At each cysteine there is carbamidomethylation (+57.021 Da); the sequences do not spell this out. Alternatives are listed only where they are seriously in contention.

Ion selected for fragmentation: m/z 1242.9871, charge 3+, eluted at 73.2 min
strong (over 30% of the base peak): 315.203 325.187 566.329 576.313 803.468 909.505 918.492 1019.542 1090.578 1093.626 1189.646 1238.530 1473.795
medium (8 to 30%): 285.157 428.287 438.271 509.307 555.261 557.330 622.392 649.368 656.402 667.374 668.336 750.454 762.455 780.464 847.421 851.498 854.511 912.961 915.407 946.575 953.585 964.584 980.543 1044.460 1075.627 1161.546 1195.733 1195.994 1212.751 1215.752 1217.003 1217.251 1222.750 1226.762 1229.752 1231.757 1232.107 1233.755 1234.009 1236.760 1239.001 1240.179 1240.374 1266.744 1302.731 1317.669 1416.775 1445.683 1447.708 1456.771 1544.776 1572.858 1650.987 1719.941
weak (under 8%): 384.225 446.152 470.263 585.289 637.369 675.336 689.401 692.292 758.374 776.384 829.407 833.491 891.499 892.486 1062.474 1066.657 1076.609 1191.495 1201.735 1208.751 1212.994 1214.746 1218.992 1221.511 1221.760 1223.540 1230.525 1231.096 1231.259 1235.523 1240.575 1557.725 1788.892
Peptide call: AIPVQLQTLEPSSVVDSNEFVGNLVATN(+0.98)FVELAPK
Posterior probability: 0.99
Other candidates: n/a
Mods: deamidation on N28 | Elemental formula: C168H268N40O55 | Precursor error: -0.2 ppm | Share of listed intensity explained: 54% | Bonds covered: 20 of 34 | Organism: Synechocystis sp. | Order not shown by the fragments: A1-Q5, P11-E19, A33-K35
Assigned peaks: y3 +APK (315.203) | y4 +L (428.287) | y5 +E (557.330) | y6 +V (656.402) | y7 +F (803.468) | y8 +N(+0.98) (918.492) | y9 +T (1019.542) | y10 +A (1090.578) | y11 +V (1189.646) | y12 +L (1302.731) | y13 +N (1416.775) | y14 +G (1473.795) | y15 +V (1572.858) | y16 +F (1719.941) | y25++ (1317.669) | b5 (509.307) | b6 +L (622.392) | b7 +Q (750.454) | b8 +T (851.498) | b9 +L (964.584) | b10 +E (1093.626) | y14-NH3 (1456.771) | y29-NH3++ (1544.776) | b8-H2O (833.491) | b9-H2O (946.575) | b10-NH3 (1076.609) | int(GNL) (285.157) | int(PVQ) (325.187) | int(VGNL) (384.225) | int(IPVQ) (438.271) | int(DSNE) (446.152) | int(PSSVV) (470.263) | int(PVQLQ) (566.329) | int(PSSVVD) (585.289) | int(PVQLQT) (667.374)

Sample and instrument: The origin of the sample is Synechocystis sp. PCC 6803 substr. GT-I. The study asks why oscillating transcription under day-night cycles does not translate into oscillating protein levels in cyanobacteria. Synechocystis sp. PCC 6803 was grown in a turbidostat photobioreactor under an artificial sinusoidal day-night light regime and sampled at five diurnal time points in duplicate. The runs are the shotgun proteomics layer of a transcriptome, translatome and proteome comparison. Recorded for this sample: strain: PCC 6803 substrain GT-I; material: cells; medium: BG-11; setting: turbidostat photobioreactor, artificial day-night light regime, 7% CO2. The peptides come from proteins digested with trypsin. Fragmentation by HCD; spectra measured on Q Exactive HF.